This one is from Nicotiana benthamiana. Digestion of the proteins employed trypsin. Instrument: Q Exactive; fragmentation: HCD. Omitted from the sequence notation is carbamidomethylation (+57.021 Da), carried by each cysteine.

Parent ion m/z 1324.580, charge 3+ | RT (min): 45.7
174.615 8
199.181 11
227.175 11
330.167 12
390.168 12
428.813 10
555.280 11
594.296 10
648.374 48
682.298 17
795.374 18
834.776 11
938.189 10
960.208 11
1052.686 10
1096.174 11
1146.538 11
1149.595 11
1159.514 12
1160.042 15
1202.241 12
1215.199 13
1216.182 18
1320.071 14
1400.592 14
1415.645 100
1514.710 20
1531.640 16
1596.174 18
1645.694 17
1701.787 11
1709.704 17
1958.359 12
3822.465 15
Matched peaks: y5 = 682.298 | y6 +L = 795.374 | y14 = 1709.704 | y23++ = 1400.592 | y26++ +EFD = 1596.174 | b2 +LI = 227.175 | b27++ = 1531.640 | b29++ +DL = 1645.694 | a2 = 199.181
Potential peptides:
- LITPEGAVEFDCPDDVYILDQ[Deamidated]AEEM[Oxidation]GHDLPYSCR: 35%
Neutral mass: 3970.718 Da